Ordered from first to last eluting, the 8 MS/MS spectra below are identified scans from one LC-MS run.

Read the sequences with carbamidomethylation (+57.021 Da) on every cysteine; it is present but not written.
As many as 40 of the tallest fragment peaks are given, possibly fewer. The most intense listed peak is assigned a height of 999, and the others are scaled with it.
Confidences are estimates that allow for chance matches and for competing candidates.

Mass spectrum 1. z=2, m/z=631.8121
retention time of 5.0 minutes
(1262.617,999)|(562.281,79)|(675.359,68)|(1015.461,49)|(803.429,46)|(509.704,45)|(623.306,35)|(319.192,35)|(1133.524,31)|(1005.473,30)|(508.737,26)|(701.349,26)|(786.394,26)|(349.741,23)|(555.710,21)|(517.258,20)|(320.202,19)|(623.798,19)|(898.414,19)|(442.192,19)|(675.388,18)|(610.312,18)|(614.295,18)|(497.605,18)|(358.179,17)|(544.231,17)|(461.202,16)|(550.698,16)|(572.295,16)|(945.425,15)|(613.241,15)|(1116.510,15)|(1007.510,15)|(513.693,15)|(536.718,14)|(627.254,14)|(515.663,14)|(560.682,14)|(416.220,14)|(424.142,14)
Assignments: y3 319.192 | y4-H2O 416.220 | b4-H2O 442.192 | y6 562.281 | p-NH3++ 623.306 | y7 675.359 | b6 701.349 | y8-NH3 786.394 | y8 803.429 | y10 1005.473 | b10 1015.461 | b11 1116.510 | p 1262.617
Putative IDs: {"KESDQLGADATK": "99%"}

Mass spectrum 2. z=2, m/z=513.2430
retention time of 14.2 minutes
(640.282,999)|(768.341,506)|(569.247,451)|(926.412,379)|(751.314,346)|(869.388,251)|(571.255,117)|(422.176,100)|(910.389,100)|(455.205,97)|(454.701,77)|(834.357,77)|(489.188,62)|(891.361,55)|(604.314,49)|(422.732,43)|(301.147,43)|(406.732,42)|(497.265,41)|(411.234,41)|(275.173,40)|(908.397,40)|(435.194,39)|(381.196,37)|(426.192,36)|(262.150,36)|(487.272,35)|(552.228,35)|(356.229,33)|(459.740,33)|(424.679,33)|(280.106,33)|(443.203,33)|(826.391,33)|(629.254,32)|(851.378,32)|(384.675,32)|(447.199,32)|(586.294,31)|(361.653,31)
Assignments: y2 262.150 | int. TQA 301.147 | y6++ 384.675 | y3 422.176 | y7-H2O++ 426.192 | y7++ 435.194 | y8-H2O++ 454.701 | y4-NH3 552.228 | y4 569.247 | b6-H2O 586.294 | b6 604.314 | y5 640.282 | y6-NH3 751.314 | y6 768.341 | b8 851.378 | y7 869.388 | y8-H2O 908.397 | y8 926.412
Putative IDs: {"VGTQAFCSR": "99%"}

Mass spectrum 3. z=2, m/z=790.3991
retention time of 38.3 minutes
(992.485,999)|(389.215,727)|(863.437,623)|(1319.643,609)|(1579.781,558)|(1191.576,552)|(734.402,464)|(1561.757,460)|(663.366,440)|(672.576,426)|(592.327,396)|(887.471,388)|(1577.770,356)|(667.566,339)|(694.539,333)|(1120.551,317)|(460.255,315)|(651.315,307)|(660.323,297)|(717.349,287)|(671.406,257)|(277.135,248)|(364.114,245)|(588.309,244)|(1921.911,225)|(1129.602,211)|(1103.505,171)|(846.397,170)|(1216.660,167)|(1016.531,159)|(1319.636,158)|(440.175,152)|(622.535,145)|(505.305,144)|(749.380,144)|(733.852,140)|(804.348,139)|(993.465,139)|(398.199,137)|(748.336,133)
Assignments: b3 389.215 | b4 460.255 | y5 505.305 | b5 588.309 | y6 592.327 | y13-H2O++ 651.315 | y13++ 660.323 | y7 663.366 | b6 717.349 | y14++ 733.852 | y8 734.402 | b7 846.397 | y9 863.437 | y10 992.485 | y11-NH3 1103.505 | y11 1120.551 | y12 1191.576 | y13 1319.643 | p 1579.781
Putative IDs: {"IFQAQEEAASTGISK": "99%"}

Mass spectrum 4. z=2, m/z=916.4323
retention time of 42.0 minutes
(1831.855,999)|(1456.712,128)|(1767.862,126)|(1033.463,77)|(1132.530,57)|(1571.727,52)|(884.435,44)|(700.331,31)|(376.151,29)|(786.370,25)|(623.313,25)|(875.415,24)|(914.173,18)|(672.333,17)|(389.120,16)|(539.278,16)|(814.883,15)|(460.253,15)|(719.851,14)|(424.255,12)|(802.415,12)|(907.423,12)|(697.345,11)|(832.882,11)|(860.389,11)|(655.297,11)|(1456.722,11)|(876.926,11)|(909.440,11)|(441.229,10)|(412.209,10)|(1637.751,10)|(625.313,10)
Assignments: b3 376.151 | y4 460.253 | y5 623.313 | a6 672.333 | b6 700.331 | y13-H2O++ 719.851 | y14++ 786.370 | p-CH4SO++ 884.435 | p-H2O++ 907.423 | y9 1033.463 | y10 1132.530 | y13 1456.722 | y14 1571.727 | p 1831.855
Putative IDs: {"IM[+15.9949]DPNIVGSEHYDVAR": "90%"}

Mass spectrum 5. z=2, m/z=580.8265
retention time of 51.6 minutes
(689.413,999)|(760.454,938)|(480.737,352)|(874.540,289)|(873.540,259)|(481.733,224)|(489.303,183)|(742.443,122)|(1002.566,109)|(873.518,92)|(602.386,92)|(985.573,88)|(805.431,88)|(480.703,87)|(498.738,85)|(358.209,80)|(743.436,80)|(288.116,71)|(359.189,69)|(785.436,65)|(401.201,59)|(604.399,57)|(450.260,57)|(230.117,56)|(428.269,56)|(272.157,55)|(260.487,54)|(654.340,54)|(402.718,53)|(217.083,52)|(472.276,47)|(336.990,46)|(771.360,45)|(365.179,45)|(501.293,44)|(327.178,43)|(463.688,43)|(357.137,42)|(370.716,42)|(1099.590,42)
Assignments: int. LAS 272.157 | b3 288.116 | y3-H2O 358.209 | y3-NH3 359.189 | b4 401.201 | y8-H2O++ 428.269 | y4-NH3 472.276 | y4 489.303 | y5 602.386 | b7-H2O 654.340 | y6 689.413 | y7-H2O 742.443 | y7-NH3 743.436 | y7 760.454 | b8 785.436 | y8 873.540 | y8 iso1 874.540 | y9-NH3 985.573 | y9 1002.566
Putative IDs: {"ASELASLIQTK": "99%"}

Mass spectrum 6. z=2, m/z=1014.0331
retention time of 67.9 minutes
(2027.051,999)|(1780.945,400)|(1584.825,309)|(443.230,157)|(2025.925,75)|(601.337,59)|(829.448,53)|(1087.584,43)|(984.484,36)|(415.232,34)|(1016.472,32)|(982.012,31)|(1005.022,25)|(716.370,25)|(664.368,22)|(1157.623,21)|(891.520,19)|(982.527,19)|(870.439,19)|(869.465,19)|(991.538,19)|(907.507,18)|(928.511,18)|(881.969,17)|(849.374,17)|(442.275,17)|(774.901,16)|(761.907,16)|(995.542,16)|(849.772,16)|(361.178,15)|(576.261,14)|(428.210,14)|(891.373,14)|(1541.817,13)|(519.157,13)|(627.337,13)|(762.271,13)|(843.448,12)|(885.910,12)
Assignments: a4 415.232 | int. PQTT 428.210 | b4 443.230 | y6 601.337 | y7 716.370 | y8 829.448 | b8 870.439 | y18-H2O++ 881.969 | y9 928.511 | p-H2O++ 1005.022 | y12 1157.623 | y16 1584.825 | y18 1780.945 | p 2027.051
Putative IDs: {"M[+15.9949]VPVPQTTAGTVLDGVNVGR": "90%"}

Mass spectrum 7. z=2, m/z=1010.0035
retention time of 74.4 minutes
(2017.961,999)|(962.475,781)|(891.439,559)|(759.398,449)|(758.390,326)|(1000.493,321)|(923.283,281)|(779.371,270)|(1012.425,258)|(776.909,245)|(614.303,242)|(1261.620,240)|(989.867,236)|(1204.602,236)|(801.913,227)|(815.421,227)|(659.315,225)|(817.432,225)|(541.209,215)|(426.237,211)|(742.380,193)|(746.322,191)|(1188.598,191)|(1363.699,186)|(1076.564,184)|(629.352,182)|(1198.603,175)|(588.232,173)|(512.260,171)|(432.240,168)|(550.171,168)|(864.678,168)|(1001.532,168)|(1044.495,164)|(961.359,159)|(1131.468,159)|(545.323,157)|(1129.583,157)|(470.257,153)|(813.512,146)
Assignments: y4 432.240 | y5 545.323 | b6 659.315 | b7 758.390 | y16++ 801.913 | y9 891.439 | y10 962.475 | y12 1204.602 | y13 1261.620
Putative IDs: {"SSLELEVGEIASDGSLPTSK": "90%"}

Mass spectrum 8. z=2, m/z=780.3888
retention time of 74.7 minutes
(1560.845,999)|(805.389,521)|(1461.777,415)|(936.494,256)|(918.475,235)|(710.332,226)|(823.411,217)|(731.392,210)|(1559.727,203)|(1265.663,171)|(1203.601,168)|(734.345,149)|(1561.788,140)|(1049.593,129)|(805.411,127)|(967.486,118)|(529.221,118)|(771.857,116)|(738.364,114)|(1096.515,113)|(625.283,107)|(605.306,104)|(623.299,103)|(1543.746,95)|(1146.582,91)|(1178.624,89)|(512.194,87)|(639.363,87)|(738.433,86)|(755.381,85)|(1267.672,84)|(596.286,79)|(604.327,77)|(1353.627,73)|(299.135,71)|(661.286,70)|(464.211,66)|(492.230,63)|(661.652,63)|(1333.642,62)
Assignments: y4 492.230 | b5-NH3 512.194 | b5 529.221 | y5 605.306 | b6-NH3 625.283 | y6 734.345 | b7-NH3 738.364 | b7 755.381 | y7 805.389 | y8 918.475 | y10 1146.582 | y11 1203.601
Putative IDs: {"LNEGDLLAEIETDK": "99%"}

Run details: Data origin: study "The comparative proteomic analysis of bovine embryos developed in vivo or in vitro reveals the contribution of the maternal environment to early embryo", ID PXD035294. Sample: Bos taurus. The study compares the proteome of bovine embryos developed in vivo (recovered from superovulated, inseminated donors) with embryos produced in vitro, to assess the maternal contribution to early development. Pools of 4 grade-1 embryos at five stages (4-6 cell, 8-12 cell, morula, compact morula, blastocyst) were analysed by label-free quantitative nanoLC-MS/MS, with 3-4 pools per origin and stage. Sample conditions: material: pool of 4 embryos; time: 8-12 cell stage. Enzyme used for proteolysis: trypsin. The data come from timsTOF.